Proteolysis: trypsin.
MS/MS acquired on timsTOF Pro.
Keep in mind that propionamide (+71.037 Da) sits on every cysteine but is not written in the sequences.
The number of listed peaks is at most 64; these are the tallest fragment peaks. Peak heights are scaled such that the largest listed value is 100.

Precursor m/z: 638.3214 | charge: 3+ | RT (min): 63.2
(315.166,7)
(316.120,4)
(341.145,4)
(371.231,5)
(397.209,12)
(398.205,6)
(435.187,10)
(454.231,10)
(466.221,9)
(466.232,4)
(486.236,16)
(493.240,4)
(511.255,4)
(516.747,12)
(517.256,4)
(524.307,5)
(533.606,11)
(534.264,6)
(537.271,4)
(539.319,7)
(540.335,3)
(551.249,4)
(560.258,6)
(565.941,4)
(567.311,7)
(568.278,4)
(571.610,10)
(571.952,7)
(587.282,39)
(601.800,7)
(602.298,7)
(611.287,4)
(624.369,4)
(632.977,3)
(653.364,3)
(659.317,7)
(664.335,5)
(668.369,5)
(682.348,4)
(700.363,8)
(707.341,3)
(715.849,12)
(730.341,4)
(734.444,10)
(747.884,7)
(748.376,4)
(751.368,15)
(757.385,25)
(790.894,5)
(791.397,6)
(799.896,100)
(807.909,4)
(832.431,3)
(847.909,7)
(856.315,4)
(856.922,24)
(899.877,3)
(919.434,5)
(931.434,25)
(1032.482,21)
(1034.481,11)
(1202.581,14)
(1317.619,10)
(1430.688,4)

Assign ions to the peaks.
y4 (486.236); y5 +T (587.282); y6 +L (700.363); y7 +G (757.385); y8 +C (931.434); y8²⁺ (466.221); y9 +T (1032.482); y9²⁺ (516.747); y11 +GL (1202.581); y11²⁺ (601.800); y12 +D (1317.619); y12²⁺ (659.317); y13 +L (1430.688); y13²⁺ (715.849); y14²⁺ +A (751.368); y15²⁺ +P (799.896); y15³⁺ (533.606); y16²⁺ +N (856.922); b3 +SLN (315.166); y6-H2O (682.348); y13-NH3²⁺ (707.341); y15-H2O²⁺ (790.894); y15-NH3²⁺ (791.397); y16-H2O²⁺ (847.909); b5-NH3 (466.232); int. PALD (397.209); int. PALDG (454.231); y11²⁺ isotope (602.298)

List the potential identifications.
SLNPALDGLTCGLTSHDK (confidence 0.99)